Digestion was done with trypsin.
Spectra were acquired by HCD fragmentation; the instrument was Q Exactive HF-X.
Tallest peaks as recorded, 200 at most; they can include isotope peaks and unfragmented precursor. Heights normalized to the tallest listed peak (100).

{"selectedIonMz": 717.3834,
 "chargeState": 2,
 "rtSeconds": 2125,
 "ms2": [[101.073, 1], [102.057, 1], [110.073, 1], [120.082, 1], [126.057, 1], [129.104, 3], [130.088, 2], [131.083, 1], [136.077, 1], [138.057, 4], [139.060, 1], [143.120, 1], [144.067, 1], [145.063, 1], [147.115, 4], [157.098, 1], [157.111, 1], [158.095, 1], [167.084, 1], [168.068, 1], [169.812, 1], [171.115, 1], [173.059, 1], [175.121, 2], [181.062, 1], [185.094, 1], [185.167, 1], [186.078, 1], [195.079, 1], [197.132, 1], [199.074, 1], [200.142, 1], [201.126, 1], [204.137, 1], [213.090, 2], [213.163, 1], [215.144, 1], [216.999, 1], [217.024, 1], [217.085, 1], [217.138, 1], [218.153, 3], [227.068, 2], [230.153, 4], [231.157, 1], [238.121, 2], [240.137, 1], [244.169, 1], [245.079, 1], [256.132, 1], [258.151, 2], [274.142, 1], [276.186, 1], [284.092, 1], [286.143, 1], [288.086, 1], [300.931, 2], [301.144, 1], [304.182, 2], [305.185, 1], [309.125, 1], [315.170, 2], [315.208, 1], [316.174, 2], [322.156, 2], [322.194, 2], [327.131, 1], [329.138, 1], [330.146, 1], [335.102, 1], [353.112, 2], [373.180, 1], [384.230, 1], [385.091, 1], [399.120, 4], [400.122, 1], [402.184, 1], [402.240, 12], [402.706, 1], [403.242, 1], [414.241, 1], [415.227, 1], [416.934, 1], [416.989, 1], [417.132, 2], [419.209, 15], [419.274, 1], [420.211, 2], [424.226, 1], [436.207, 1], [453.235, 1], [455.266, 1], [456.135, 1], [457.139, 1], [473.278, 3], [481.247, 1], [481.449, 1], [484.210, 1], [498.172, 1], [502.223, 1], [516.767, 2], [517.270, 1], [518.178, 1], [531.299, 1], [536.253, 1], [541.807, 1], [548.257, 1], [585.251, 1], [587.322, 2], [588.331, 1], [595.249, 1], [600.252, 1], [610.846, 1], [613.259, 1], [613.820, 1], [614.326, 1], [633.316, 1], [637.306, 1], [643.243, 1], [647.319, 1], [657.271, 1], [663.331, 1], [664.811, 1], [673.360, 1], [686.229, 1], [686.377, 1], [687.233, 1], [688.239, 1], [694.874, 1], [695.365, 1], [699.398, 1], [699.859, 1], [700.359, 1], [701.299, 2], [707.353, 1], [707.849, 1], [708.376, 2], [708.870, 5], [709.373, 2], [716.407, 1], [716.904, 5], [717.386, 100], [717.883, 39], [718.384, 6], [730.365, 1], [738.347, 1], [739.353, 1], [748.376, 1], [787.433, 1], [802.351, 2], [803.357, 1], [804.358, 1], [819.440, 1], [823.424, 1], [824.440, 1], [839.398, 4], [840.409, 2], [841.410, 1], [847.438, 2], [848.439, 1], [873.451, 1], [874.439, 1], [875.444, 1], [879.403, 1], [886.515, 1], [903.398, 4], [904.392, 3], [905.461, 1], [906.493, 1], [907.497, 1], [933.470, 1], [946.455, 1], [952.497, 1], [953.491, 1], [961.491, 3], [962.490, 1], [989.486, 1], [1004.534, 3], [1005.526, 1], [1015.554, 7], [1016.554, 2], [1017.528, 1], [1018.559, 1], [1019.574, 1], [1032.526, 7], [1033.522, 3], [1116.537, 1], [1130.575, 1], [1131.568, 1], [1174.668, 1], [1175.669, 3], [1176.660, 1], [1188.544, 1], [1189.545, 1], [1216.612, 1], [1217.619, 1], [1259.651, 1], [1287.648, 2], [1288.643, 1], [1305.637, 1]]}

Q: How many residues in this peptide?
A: It has 13 residues.

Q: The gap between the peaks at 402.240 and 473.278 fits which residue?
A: The gap equals 71.038 and corresponds to alanine (A), which has a residue mass of 71.037.

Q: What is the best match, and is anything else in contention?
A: RFN(+0.98)EVTVNAPSAK, 99%

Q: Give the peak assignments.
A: 717.386: precursor^2+ | 717.883: precursor^2+ isotope | 419.209: b3 | 402.240: y4 | 1015.554: y10 | 1032.526: b9 | 718.384: precursor^2+ 2nd isotope | 708.870: precursor-17^2+ | 147.115: y1 | 218.153: y2 | 1004.534: a9 | 129.104: y1-18 | 961.491: b8 | 1033.522: b9 isotope | 473.278: y5 | 304.182: b2 | 1016.554: y10 isotope | 315.170: int(TVN) | 847.438: b7 | 420.211: b3 isotope | 708.376: precursor-18^2+ | 1287.648: b12 | 516.767: b9^2+ | 709.373: precursor-17^2+ isotope | 130.088: y1-17 | 238.121: int(APS-18) | 587.322: y6 | 227.068: int(N(+0.98)E-18) | 384.230: y4-18 | 1216.612: b11 | 403.242: y4 isotope | 1130.575: y11 | 256.132: int(APS) | 962.490: b8 isotope | 481.247: b8^2+ | 748.376: b6 | 185.094: int(PS) | 402.184: b3-17 | 1288.643: b12 isotope | 647.319: b5 | 201.126: y2-17 | 848.439: b7 isotope | 167.084: int(PS-18) | 200.142: y2-18 | 414.241: int(VTVN) | 245.079: int(N(+0.98)E) | 1259.651: y12-18 | 120.082: Imm-F | 424.226: b7^2+ | 730.365: b6-18 | 102.057: Imm-E | 455.266: y5-18 | 517.270: b9^2+ isotope | 886.515: y9 | 548.257: b4 | 1217.619: b11 isotope | 276.186: a2 | 217.085: int(N(+0.98)E-28) | 157.098: int(PS-28)

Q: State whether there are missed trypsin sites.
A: The enzyme failed to cut after R1, giving a count of 1.

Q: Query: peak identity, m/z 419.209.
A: The peak at m/z 419.209 belongs to b3, i.e. the first 3 residues (RFN), charge 1+.

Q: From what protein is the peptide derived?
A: ATP-dependent Clp protease ATP-binding subunit (KII88_08540, A0AB35G192, Leuconostoc gelidum), residues 260 to 272; it is shared, with other genes numbering 2.

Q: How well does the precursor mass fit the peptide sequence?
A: Calculation gives m/z 717.3728, hence an error of +14.8 ppm.